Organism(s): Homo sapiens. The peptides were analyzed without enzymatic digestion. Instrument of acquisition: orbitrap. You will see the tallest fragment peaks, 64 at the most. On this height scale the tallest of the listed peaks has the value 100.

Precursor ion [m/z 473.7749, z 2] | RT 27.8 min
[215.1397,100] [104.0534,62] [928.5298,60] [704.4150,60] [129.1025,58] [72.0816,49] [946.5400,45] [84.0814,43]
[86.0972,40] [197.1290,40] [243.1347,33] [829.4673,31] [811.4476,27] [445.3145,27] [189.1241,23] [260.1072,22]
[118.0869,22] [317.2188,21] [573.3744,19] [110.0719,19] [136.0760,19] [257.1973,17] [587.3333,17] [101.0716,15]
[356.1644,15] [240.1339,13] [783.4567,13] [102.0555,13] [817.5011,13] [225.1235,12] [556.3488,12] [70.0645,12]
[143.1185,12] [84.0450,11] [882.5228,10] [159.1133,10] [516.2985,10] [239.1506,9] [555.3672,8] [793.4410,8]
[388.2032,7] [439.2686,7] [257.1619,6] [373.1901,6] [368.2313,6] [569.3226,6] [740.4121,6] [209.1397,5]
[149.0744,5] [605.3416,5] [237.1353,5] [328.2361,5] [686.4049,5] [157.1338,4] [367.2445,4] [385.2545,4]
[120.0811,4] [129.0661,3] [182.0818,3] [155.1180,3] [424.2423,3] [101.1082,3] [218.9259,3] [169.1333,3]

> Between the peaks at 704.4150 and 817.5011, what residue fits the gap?
For a gap of 113.0861, the match is leucine or isoleucine (L/I), with residue mass 113.0841.

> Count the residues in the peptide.
Residue count: 8.

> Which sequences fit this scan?
ELMQKKAV 0.99

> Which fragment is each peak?
118.0869 is y1, 189.1241 is y2, 317.2188 is y3, 445.3145 is y4, 573.3744 is y5, 704.4150 is y6, 817.5011 is y7, 243.1347 is b2, 829.4673 is b7, 556.3488 is y5-NH3, 225.1235 is b2-H2O, 356.1644 is b3-H2O, 740.4121 is b6-H2O, 811.4476 is b7-H2O, 102.0555 is a1, 215.1397 is a2, 946.5400 is precursor, 257.1619 is internal QK, 257.1973 is internal KK, 260.1072 is internal MQ, 328.2361 is internal KKA, 373.1901 is internal LMQ, 385.2545 is internal QKK, 388.2032 is internal MQK, 516.2985 is internal MQKK, 72.0816 is Imm-V, 84.0450 is Imm-E-H2O, 84.0814 is Imm-K-NH3, 86.0972 is Imm-L/I, 101.0716 is Imm-Q, 101.1082 is Imm-K, 104.0534 is Imm-M

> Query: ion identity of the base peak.
At m/z 215.1397 the ion is a2, which denotes the first 2 residues (EL), charge 1+, minus CO.

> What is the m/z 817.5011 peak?
You are looking at y7 at m/z 817.5011, which corresponds to the last 7 residues (LMQKKAV), charge 1+.

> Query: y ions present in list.
y1, y2, y3, y4, y5, y6 and y7.